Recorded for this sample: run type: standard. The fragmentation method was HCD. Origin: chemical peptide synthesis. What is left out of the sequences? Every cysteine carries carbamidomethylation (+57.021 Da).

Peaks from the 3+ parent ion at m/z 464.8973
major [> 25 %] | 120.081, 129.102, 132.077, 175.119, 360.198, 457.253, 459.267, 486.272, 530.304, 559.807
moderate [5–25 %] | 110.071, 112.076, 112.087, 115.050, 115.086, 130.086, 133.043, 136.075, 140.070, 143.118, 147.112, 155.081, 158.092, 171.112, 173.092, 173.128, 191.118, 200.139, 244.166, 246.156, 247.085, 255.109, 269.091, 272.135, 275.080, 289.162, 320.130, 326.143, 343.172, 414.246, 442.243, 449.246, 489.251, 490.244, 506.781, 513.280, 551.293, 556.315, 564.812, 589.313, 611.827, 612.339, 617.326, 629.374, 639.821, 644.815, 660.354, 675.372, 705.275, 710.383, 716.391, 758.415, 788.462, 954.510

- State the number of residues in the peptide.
  A total of 12 residues.

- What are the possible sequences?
  NCFGREVAVANR
Conf.: very strong, 99%

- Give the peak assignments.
  175.119  y1
289.162  y2
360.198  y3
459.267  y4
530.304  y5
629.374  y6
758.415  y7
486.272  y9^2
559.807  y10^2
639.821  y11^2
275.080  b2
158.092  y1-NH3
272.135  y2-NH3
343.172  y3-NH3
442.243  y4-NH3
513.280  y5-NH3
449.246  y8-NH3^2
954.510  y9-NH3
551.293  y10-NH3^2
247.085  a2
143.118  int VA-CO
171.112  int VA
490.244  int FGRE
112.087  R-NH3 immonium
120.081  F immonium
133.043  C(cam) immonium

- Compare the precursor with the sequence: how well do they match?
  The calculated m/z comes out at 464.8982, for an error of -2.0 ppm.

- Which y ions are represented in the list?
  y1, y2, y3, y4, y5, y6, y7, y9, y10 and y11.

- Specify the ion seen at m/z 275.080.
  Assignment for m/z 275.080: b2, i.e. the first 2 residues (NC), charge 1+.